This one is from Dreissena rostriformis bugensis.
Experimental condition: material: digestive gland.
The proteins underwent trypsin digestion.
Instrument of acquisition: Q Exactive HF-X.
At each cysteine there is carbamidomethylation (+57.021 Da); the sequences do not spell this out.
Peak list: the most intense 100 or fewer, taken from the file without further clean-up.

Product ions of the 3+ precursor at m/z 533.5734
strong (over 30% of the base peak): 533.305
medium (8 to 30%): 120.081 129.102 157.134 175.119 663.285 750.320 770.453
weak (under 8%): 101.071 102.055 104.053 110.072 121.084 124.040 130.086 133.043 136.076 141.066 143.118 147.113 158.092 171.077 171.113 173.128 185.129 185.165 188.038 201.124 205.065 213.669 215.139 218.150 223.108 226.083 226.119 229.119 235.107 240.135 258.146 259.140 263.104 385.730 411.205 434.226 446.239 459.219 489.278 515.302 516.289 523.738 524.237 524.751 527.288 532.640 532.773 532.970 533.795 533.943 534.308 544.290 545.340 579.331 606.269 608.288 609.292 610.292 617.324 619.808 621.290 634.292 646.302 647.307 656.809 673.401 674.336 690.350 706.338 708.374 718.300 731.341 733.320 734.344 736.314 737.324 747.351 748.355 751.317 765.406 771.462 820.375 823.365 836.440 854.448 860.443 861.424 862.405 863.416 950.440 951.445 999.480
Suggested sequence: FDEKESISGCNNAK [0.99]
Modifications: only the fixed ones; Calculated monoisotopic mass: 1597.7042 Da; Precursor mass error: -3.7 ppm; Intensity explained: 28%; Bonds covered: 9 of 13; Protein: PUA domain-containing protein (DPMN_113085, A0A9D4QQM2); Precursor neutral mass: 1597.698 Da; Order taken from the database: F1-D2, E3-E5
Identified fragments: 102.055 [Imm-E], 120.081 [Imm-F], 121.084 [Imm-F M+1], 129.102 [y1-H2O], 130.086 [y1-NH3], 133.043 [Imm-C(cam)], 147.113 [y1], 201.124 [y2-NH3], 218.150 [y2], 235.107 [a2], 240.135 [int ISG-H2O], 258.146 [int ISG], 263.104 [b2], 446.239 [y4], 606.269 [y5], 663.285 [y6], 718.300 [b6-H2O], 736.314 [b6], 737.324 [b6 M+1], 750.320 [y7], 751.317 [y7 M+1], 950.440 [y9], 951.445 [y9 M+1]